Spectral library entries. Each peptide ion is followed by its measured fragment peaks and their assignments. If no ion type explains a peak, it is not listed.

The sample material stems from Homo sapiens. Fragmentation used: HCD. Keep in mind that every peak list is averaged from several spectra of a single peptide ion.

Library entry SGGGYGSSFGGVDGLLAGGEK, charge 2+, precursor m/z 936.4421
1072.566 ... 999 "y12"
461.237 ... 707 "y5"
390.200 ... 686 "y4"
744.428 ... 555 "y8"
859.455 ... 488 "y9"
394.174 ... 483 "a5"
574.322 ... 476 "y6"
1219.637 ... 368 "y13"
136.076 ... 336 "immonium Y"
1306.667 ... 292 "y14"
259.105 ... 287 "b4"
1015.549 ... 263 "y11"
461.180 ... 243 "b6-H2O"
1450.719 ... 224 "y16"
422.169 ... 175 "b5"
1393.704 ... 166 "y15"
548.213 ... 148 "b7-H2O"
147.113 ... 146 "y1"
333.178 ... 138 "y3"
958.523 ... 113 "y10"
129.102 ... 107 "y1-H2O"
404.159 ... 106 "b5-H2O"
451.195 ... 96 "a6"
120.081 ... 95 "immonium F"
479.191 ... 95 "b6"
635.242 ... 93 "b8-H2O"
687.407 ... 78 "y7"
782.316 ... 48 "b9-H2O"
566.222 ... 47 "b7"
927.930 ... 44 "precursor-NH3++"
244.094 ... 38 "int(GGE)"
315.130 ... 37 "int(AGGE)"
235.109 ... 37 "int(SF)"
145.061 ... 36 "b2"
241.094 ... 36 "b4-H2O"
365.147 ... 33 "int(GYGS)"
Confidence: 99%

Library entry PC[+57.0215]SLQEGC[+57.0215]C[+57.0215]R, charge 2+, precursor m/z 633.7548
1009.422 ... 999 "y8"
258.091 ... 780 "b2"
809.306 ... 656 "y6"
230.096 ... 600 "a2"
552.203 ... 567 "y4"
681.246 ... 494 "y5"
345.124 ... 440 "b3"
1169.453 ... 423 "y9"
922.390 ... 303 "y7"
175.120 ... 189 "y1"
792.281 ... 160 "y6-NH3"
133.044 ... 158 "immonium C(cam)"
335.151 ... 132 "y2"
440.197 ... 124 "b4-H2O"
327.113 ... 122 "b3-H2O"
458.207 ... 112 "b4"
248.071 ... 107 "int(C[+57.0215]S)"
430.214 ... 106 "a4"
495.182 ... 97 "y3"
992.402 ... 89 "y8-NH3"
318.124 ... 72 "y2-NH3"
343.145 ... 69 "int(C[+57.0215]SL-H2O)"
586.268 ... 65 "b5"
361.156 ... 56 "int(C[+57.0215]SL)"
791.293 ... 52 "y6-H2O"
220.075 ... 50 "int(C[+57.0215]S-CO)"
158.093 ... 50 "y1-NH3"
991.414 ... 45 "y8-H2O"
1152.433 ... 43 "y9-NH3"
535.174 ... 37 "y4-NH3"
242.151 ... 26 "int(LQ)"
478.154 ... 24 "y3-NH3"
715.310 ... 23 "b6"
230.060 ... 23 "int(C[+57.0215]S-H2O)"
585.228 ... 20 "y9++"
Confidence: 99%

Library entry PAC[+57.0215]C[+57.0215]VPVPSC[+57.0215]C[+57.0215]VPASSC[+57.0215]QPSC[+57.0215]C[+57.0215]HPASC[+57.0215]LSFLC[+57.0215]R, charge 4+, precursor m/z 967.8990
784.350 ... 999 "b7"
1241.516 ... 954 "y21++"
588.228 ... 551 "b5"
828.013 ... 330 "y21+++"
926.394 ... 303 "y15++"
1210.574 ... 253 "y10"
604.223 ... 195 "int(PSC[+57.0215]C[+57.0215]V)"
329.129 ... 166 "b3"
505.154 ... 151 "int(PSC[+57.0215]C[+57.0215])"
685.281 ... 128 "b6"
489.160 ... 115 "b4"
1157.471 ... 104 "y19++"
327.113 ... 104 "int(PSC[+57.0215]-H2O)"
631.251 ... 102 "int(PASSC[+57.0215]Q)"
981.911 ... 85 "y16-NH3++"
756.354 ... 80 "a7"
345.123 ... 77 "int(PSC[+57.0215])"
1113.954 ... 76 "y18++"
420.137 ... 73 "int(C[+57.0215]C[+57.0215]V)"
1387.565 ... 71 "b12"
133.043 ... 71 "immonium C(cam)"
682.336 ... 71 "y5"
560.233 ... 70 "a5"
1070.439 ... 70 "y17++"
169.098 ... 67 "b2"
1232.510 ... 58 "y21-H2O++"
185.092 ... 58 "int(PS)"
1288.497 ... 56 "b11"
1042.484 ... 56 "y8"
141.103 ... 55 "a2"
1029.084 ... 50 "y26+++"
701.276 ... 48 "int(PVPSC[+57.0215]C[+57.0215])"
256.129 ... 47 "int(PAS)"
175.119 ... 45 "y1"
1192.992 ... 42 "y20++"
605.790 ... 41 "y10++"
1291.053 ... 37 "y22++"
335.150 ... 37 "y2"
448.234 ... 37 "y3"
321.069 ... 37 "int(C[+57.0215]C[+57.0215])"
1347.632 ... 31 "y11"
1128.463 ... 31 "b10"
795.419 ... 30 "y6"
Confidence: 99%

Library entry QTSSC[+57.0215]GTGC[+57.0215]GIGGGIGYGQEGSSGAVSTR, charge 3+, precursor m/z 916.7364
821.413 ... 999 "y9"
363.199 ... 582 "y3"
950.456 ... 573 "y10"
1135.536 ... 553 "y12"
1355.621 ... 355 "y14"
677.359 ... 342 "y7"
590.327 ... 308 "y6"
764.390 ... 240 "y8"
462.268 ... 221 "y4"
136.076 ... 216 "immonium Y"
1078.515 ... 153 "y11"
175.119 ... 137 "y1"
1298.598 ... 116 "y13"
1109.437 ... 107 "b11"
193.098 ... 104 "int(GY-CO)"
186.088 ... 99 "int(GQ)"
1280.498 ... 97 "b14"
1091.426 ... 96 "b11-H2O"
530.755 ... 94 "y11-H2O++"
996.356 ... 90 "b10"
932.443 ... 82 "y10-H2O"
1118.513 ... 80 "y12-NH3"
533.305 ... 79 "y5"
276.167 ... 76 "y2"
230.114 ... 75 "b2"
221.093 ... 72 "int(GY)"
315.131 ... 68 "int(GQE)"
820.387 ... 67 "y18++"
978.341 ... 63 "b10-H2O"
921.318 ... 59 "b9-H2O"
1263.487 ... 55 "b14-H2O isotope"
722.280 ... 53 "b7"
1262.488 ... 52 "b14-H2O"
704.268 ... 50 "b7-H2O"
285.156 ... 50 "int(GIGG)"
803.403 ... 50 "y9-H2O"
939.327 ... 49 "b9"
761.289 ... 47 "b8-H2O"
559.760 ... 47 "y12-NH3++"
705.255 ... 45 "b7-NH3"
386.168 ... 44 "b4-H2O"
133.043 ... 44 "immonium C(cam)"
811.886 ... 43 "y18-H2O++ isotope"
101.071 ... 43 "a1"
349.151 ... 42 "int(YGQ)"
779.302 ... 41 "b8"
1117.519 ... 41 "y12-H2O"
258.109 ... 39 "int(QE)"
811.384 ... 37 "y18-H2O++"
1450.608 ... 36 "b16"
649.805 ... 36 "y13++"
Confidence: 99%

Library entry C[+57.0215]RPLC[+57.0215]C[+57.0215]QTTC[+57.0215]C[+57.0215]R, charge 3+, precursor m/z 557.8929
697.277 ... 999 "y5"
527.277 ... 819 "b4"
596.229 ... 739 "y4"
133.043 ... 669 "a1"
687.308 ... 562 "b5"
679.267 ... 508 "y5-H2O"
495.181 ... 477 "y3"
317.140 ... 382 "b2"
825.336 ... 279 "y6"
300.113 ... 241 "b2-NH3"
499.282 ... 239 "a4"
344.158 ... 234 "b5++"
335.150 ... 233 "y2"
808.312 ... 229 "y6-NH3"
985.367 ... 152 "y7"
847.339 ... 143 "b6"
175.119 ... 141 "y1"
659.316 ... 134 "a5"
968.342 ... 130 "y7-NH3"
807.325 ... 117 "y6-H2O"
289.097 ... 111 "int(C[+57.0215]Q)"
318.124 ... 102 "y2-NH3"
321.069 ... 97 "int(C[+57.0215]C[+57.0215])"
756.329 ... 96 "y11++"
819.343 ... 88 "a6"
424.174 ... 83 "b6++"
975.398 ... 77 "b7"
340.137 ... 75 "y5-H2O++"
101.071 ... 67 "immonium Q"
478.154 ... 64 "y3-NH3"
488.203 ... 56 "b7++"
371.175 ... 54 "int(PLC[+57.0215])"
404.167 ... 53 "y6-H2O++"
449.129 ... 52 "int(C[+57.0215]C[+57.0215]Q)"
Confidence: 99%